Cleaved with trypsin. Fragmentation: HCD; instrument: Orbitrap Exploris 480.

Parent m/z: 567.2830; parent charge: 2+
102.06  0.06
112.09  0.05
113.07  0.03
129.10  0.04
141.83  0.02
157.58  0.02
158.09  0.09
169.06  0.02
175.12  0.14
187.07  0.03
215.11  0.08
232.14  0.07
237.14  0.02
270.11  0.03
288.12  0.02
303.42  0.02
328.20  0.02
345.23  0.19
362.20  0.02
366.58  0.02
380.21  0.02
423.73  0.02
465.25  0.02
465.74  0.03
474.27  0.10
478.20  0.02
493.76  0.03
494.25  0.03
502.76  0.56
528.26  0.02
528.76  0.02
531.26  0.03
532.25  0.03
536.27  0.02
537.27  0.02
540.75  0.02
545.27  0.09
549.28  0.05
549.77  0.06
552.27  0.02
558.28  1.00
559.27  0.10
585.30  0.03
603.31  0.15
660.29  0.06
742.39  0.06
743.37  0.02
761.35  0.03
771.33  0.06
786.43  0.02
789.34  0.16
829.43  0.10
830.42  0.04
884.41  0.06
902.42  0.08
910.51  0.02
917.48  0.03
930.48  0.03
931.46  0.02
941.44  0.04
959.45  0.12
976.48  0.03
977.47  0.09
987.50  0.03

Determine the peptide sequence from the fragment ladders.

The precursor appears at m/z 567.2830 with charge 2+; its neutral mass is 1132.551 Da.

y series, read from the C-terminus, starting from water plus a proton (19.018):
y1 175.12: +156.10 = R
y2 232.14: +57.02 = G
y3 345.23: +113.09 = L/I
y4 474.27: +129.04 = E
y5 603.31: +129.04 = E
Going from the last y ion to the whole peptide (MH+): 530.25 = a gap, not read here

b ladder (N-terminus first), start = proton (1.007):
b? 187.07: +186.06 = a mass that would fit W, or A + D, or E + G
b? 288.12: +101.05 = T
b? 531.26: +243.14 = a mass that would fit D + K, or R + S
b? 660.29: +129.03 = E
b? 789.34: +129.05 = E
b? 902.42: +113.08 = L/I
b? 959.45: +57.03 = G
From the final b ion to the full peptide (MH+, water subtracted): 156.10 = R

What the steps support is (186.06 Da)T(243.14 Da)EELGR; they leave the rest open. Each L may be isoleucine.

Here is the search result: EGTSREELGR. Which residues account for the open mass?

186.06 Da is EG, whose residues add up to 186.064.
243.14 Da is SR, whose residues add up to 243.133.
Calculated mass 1132.547 Da; observed 1132.551 Da.

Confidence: secure
Interpreted peaks:
102.06 a1
112.09 immonium R-NH3
158.09 y1-NH3
169.06 b2-H2O
175.12 y1
187.07 b2
215.11 y2-NH3
232.14 y2
270.11 b3-H2O
288.12 b3
328.20 y3-NH3
345.23 y3
380.21 y6²⁺
423.73 y7²⁺
465.25 y8-H2O²⁺
465.74 y8-NH3²⁺
474.27 y4
493.76 y9-H2O²⁺
494.25 y9-NH3²⁺
502.76 y9²⁺
531.26 b5
558.28 p-H2O²⁺
585.30 y5-H2O
603.31 y5
660.29 b6
742.39 y6-NH3
761.35 a7
771.33 b7-H2O
789.34 b7
829.43 y7-NH3
884.41 b8-H2O
902.42 b8
930.48 y8-NH3
941.44 b9-H2O
959.45 b9
987.50 y9-NH3